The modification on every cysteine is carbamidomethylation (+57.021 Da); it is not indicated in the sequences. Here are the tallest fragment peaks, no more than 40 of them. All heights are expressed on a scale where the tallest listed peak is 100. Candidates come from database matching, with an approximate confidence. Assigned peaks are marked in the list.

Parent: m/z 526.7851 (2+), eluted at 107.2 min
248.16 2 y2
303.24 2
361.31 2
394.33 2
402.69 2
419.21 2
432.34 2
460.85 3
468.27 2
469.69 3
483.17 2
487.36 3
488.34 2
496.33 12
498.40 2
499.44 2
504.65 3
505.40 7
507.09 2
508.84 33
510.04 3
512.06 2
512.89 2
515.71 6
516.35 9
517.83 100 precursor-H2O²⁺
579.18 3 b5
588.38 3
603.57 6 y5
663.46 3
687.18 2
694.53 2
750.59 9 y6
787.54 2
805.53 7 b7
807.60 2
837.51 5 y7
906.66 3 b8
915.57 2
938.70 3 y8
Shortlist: {"[+43.0058]-ATSFELLTK": "probable"}
Modifications: carbamylation on the N-terminus | Precursor error: +0.6 ppm | Explained intensity: 53% | Backbone bonds with an ion: 7 of 8 | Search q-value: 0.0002 | Source protein: Lysine--tRNA ligase (lysS, P37477) | Position in protein: 136-144 | Organism: Bacillus subtilis | Neutral mass: 1051.556 Da | Order not shown by the fragments: none

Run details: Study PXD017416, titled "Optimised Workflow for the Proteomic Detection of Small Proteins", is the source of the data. Taxonomy: Bacillus subtilis subsp. subtilis str. 168. Digestion: trypsin. Fragmentation by CID. MS2 resolution: low (0.5 m/z tolerance).